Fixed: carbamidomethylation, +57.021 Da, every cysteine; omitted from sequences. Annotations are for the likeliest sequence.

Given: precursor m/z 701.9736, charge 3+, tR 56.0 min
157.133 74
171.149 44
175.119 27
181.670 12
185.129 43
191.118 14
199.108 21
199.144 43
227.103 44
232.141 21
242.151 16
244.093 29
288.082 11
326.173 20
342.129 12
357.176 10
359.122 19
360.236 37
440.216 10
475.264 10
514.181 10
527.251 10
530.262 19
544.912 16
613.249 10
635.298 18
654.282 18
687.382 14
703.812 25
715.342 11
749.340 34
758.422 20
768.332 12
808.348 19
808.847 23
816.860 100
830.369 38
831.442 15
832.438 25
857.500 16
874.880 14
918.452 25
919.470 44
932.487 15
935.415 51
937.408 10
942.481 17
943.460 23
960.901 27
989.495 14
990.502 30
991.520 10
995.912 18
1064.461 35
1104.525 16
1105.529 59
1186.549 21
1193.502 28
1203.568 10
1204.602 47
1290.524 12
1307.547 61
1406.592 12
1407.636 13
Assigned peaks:
* 175.119 = y1
* 232.141 = y2
* 360.236 = y3
* 475.264 = y4
* 635.298 = y5
* 749.340 = y6
* 935.415 = y7
* 1064.461 = y8
* 1193.502 = y9
* 1307.547 = y10
* 654.282 = y10^2
* 703.812 = y11^2
* 768.332 = y12^2
* 816.860 = y13^2
* 995.912 = y17^2
* 185.129 = b2
* 242.151 = b3
* 357.176 = b4
* 1290.524 = y10-NH3
* 808.348 = y13-NH3^2
* 157.133 = a2
* 199.108 = internal-PE-CO
* 227.103 = internal-PE
* 244.093 = internal-NE
* 288.082 = internal-GDD
* 326.173 = internal-PEV
* 342.129 = internal-DPE
* 359.122 = internal-AGDD
* 440.216 = internal-PEVN
* 808.847 = y13-NH3^2 iso1
Match: LAGDDPEVNEEWNCDKGR
Reliability: 99%
Modifications: only the fixed ones
Chemical formula: C86H130N26O34S
Calculated monoisotopic mass: 2102.8963 Da
Source protein: NADH-quinone oxidoreductase subunit G (nuoG, P9WIV9)
Residues: 262-279
Measured neutral mass: 2102.899 Da
Residues whose order the peaks leave open: none

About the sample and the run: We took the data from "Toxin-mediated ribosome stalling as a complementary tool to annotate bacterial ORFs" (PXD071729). The sample was taken from Mycobacterium tuberculosis H37Rv. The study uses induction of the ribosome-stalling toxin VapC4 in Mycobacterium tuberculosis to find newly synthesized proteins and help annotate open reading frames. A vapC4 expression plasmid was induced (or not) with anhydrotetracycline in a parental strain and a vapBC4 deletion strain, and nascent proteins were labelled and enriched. The enzyme used for digestion was trypsin. Acquisition was done on Orbitrap Eclipse.